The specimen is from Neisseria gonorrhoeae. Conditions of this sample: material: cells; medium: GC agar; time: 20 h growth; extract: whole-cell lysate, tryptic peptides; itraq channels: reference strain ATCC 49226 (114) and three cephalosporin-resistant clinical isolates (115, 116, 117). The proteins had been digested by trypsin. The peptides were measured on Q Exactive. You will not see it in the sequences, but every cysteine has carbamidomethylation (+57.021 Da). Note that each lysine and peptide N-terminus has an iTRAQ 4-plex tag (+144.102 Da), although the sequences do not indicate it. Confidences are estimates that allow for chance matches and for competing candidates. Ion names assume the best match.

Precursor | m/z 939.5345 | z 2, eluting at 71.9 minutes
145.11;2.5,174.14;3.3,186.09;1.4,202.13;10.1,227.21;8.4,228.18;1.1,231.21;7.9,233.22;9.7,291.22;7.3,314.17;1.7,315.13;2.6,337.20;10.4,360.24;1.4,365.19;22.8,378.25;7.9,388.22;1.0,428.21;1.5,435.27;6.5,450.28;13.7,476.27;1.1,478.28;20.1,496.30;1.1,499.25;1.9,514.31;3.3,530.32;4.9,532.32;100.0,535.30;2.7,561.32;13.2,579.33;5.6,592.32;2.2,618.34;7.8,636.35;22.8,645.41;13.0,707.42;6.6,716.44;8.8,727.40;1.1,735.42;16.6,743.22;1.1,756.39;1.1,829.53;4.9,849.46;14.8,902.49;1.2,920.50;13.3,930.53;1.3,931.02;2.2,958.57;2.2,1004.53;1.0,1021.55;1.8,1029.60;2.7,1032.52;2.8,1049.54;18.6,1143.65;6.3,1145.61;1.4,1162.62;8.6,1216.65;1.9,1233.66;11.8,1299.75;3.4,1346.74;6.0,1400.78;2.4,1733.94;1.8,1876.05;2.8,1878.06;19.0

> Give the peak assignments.
145.11 is tag ion, 174.14 is a1, 186.09 is internal-NA, 202.13 is b1, 291.22 is y1, 314.17 is internal-AEI, 315.13 is internal-NAE, 337.20 is a2, 360.24 is y2-H2O, 365.19 is b2, 378.25 is y2, 428.21 is internal-NAEI, 435.27 is y3, 450.28 is a3, 478.28 is b3, 514.31 is y4-H2O, 532.32 is y4, 561.32 is b4-H2O, 579.33 is b4, 618.34 is b5-H2O, 636.35 is b5, 645.41 is y5, 707.42 is a6, 716.44 is y6, 735.42 is b6, 829.53 is y7, 849.46 is b7, 902.49 is b8-H2O, 920.50 is b8, 930.53 is p-H2O++, 931.02 is p-NH3++, 958.57 is y8, 1021.55 is a9, 1029.60 is y9, 1032.52 is b9-NH3, 1049.54 is b9, 1143.65 is y10, 1162.62 is b10, 1233.66 is b11, 1299.75 is y12, 1346.74 is b12, 1400.78 is y13, 1878.06 is p

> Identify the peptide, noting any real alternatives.
1. GYLTGVNAEIALPGSK, probability 99%

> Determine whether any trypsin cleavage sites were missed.
No.

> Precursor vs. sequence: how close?
By calculation the m/z is 939.5324, which means an error of +2.3 ppm.

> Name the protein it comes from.
Outer membrane protein assembly factor BamA (bamA, A0A6L2UI29), residues 590 to 605; it is shared, with other genes numbering 2.

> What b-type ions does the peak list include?
b1, b2, b3, b4, b5, b6, b7, b8, b9, b10, b11 and b12.